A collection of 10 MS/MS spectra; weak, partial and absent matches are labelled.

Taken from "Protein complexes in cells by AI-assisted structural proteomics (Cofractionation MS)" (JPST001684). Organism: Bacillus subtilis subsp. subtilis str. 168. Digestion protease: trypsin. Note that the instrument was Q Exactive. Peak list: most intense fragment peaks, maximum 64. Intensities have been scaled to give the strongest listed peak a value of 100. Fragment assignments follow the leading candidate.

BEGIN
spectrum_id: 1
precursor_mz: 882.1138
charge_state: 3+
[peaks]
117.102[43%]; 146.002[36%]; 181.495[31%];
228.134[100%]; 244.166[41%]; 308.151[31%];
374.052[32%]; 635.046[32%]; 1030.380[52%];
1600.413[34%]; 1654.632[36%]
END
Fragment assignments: 244.17 y2 +PK, 228.13 b2 +VQ
Top candidate: VQSTNTPVSPAPSEEKGEWFTKPK
Confidence in the match: uncertain

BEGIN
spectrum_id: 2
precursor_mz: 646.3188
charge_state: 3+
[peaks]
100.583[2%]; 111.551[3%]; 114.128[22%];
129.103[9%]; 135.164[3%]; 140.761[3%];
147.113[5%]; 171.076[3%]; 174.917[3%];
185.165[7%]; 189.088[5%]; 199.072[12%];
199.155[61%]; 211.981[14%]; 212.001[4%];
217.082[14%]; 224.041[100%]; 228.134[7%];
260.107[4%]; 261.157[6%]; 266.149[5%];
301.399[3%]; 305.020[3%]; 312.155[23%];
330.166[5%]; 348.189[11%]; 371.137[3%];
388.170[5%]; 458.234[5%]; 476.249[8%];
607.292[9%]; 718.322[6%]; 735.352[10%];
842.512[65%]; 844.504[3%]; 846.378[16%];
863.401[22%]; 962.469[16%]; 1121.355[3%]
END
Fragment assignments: 147.11 y1 +K, 261.16 y4++ +QFV, 217.08 b2 +ES, 330.17 b6++, 846.38 b14++, 129.10 y1-H2O, 199.07 b2-H2O, 189.09 a2
Top candidate: ESGEKKEQEWNAQFVK
Confidence in the match: favoured

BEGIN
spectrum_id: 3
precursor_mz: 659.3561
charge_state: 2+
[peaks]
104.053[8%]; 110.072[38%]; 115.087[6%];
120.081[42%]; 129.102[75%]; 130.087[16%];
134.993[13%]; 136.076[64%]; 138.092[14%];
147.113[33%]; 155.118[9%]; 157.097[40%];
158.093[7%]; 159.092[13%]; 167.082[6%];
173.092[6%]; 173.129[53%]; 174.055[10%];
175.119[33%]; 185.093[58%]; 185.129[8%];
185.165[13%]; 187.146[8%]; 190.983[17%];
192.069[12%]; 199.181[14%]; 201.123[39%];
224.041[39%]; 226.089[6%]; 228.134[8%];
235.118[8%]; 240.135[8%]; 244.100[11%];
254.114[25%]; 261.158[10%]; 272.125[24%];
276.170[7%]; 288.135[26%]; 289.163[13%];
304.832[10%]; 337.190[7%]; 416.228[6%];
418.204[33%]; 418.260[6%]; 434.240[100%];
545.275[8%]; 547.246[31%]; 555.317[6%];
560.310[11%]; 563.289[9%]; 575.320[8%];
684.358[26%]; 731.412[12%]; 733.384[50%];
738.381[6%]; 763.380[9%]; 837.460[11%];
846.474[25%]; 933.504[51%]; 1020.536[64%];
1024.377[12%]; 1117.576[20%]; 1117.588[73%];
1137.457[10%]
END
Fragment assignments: no ion series assigned
Top candidate: no confident match

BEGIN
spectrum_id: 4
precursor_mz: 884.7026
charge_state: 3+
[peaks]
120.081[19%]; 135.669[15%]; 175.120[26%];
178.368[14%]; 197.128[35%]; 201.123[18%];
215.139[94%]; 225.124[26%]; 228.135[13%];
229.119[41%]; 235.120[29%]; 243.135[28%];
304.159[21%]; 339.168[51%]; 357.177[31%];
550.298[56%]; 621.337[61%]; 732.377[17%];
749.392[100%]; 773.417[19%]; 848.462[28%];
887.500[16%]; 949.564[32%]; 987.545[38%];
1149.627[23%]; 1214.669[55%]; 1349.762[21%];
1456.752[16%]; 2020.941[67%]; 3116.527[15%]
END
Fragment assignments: no ion series assigned
Top candidate: unknown

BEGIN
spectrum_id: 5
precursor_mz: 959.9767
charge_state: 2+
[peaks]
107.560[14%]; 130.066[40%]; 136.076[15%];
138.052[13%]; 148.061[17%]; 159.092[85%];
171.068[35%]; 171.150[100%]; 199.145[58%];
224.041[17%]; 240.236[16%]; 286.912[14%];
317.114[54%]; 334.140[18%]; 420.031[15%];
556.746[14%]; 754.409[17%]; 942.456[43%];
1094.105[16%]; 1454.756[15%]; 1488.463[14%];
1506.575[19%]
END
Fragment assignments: no ion series assigned
Top candidate: no peptide assigned

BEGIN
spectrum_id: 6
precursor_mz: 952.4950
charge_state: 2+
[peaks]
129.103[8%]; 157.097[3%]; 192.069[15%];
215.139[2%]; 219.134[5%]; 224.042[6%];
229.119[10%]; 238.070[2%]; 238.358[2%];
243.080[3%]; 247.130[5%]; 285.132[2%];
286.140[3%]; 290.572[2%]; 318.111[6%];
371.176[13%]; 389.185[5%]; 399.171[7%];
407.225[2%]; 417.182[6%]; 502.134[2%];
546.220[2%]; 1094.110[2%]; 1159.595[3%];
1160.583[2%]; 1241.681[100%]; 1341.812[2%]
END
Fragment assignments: no ion series assigned
Top candidate: unknown

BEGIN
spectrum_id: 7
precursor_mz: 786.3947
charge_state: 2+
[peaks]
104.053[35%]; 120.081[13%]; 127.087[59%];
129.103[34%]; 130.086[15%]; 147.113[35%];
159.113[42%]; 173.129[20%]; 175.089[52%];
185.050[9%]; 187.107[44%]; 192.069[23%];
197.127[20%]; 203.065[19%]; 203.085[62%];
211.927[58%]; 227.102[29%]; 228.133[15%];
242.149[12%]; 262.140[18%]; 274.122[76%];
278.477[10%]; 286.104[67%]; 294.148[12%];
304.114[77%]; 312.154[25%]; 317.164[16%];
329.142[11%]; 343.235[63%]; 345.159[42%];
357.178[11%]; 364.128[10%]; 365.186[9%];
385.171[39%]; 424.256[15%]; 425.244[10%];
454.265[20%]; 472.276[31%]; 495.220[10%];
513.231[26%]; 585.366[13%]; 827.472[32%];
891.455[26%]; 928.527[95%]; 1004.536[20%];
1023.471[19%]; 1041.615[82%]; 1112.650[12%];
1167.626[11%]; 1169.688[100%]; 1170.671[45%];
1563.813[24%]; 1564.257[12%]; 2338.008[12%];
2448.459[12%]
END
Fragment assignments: 147.11 y1 +K, 294.15 y2 +M[+15.9949], 365.19 y3 +A, 891.46 y8, 1004.54 y9 +I, 1167.63 y10 +Y, 187.11 b2 +SV, 129.10 y1-H2O, 130.09 y1-NH3, 159.11 a2, 104.05 Imm-M
Top candidate: SVMSYIDAINLAM[+15.9949]K
Confidence in the match: probable
Chemical formula: C68H114N16O22S2 | Precursor mass error: +0.9 ppm | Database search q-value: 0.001 | Protein's organism: Bacillus subtilis

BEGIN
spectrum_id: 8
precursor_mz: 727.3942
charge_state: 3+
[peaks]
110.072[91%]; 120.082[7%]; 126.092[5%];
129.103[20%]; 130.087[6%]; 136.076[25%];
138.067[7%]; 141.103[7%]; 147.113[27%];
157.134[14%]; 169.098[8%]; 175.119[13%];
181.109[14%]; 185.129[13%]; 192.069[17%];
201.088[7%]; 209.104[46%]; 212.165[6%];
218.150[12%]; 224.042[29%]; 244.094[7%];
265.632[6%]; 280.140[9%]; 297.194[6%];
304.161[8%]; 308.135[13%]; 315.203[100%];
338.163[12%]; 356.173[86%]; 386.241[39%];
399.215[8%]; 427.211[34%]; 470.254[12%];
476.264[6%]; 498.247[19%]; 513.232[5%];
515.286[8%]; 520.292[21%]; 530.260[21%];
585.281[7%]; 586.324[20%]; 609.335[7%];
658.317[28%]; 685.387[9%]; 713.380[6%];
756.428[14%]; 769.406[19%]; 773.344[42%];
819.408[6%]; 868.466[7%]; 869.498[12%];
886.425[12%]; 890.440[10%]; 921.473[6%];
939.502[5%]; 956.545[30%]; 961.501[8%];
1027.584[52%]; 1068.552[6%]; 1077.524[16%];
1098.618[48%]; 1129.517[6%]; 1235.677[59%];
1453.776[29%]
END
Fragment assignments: no ion series assigned
Top candidate: not identified

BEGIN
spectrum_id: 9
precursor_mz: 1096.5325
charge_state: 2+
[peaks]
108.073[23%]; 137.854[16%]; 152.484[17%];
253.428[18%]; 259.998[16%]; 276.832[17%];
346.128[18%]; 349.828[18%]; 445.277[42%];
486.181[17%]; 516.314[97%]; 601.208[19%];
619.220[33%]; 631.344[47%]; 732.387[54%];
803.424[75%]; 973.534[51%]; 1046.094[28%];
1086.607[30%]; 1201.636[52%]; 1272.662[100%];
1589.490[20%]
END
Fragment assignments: 516.31 y4, 631.34 y5 +D
Top candidate: LNELM[+15.9949]HEYSVSIEDLVER
Confidence in the match: uncertain

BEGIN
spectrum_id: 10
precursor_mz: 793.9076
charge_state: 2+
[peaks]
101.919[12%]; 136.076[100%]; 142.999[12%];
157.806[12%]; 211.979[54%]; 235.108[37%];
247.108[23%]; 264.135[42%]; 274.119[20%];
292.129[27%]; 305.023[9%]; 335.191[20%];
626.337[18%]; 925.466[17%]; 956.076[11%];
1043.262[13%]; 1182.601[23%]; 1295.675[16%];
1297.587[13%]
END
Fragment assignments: 335.19 y3 +STK, 925.47 y8, 1182.60 y11 +GTV, 1295.68 y12 +L, 292.13 b2 +QY, 274.12 b2-H2O, 264.14 a2, 235.11 internal FS, 136.08 Imm-Y
Top candidate: QYLGTVNFSIESTK
Confidence in the match: probable
Chemical formula: C71H111N17O24 | Precursor mass error: +1.2 ppm | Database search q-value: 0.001 | Protein's organism: Bacillus subtilis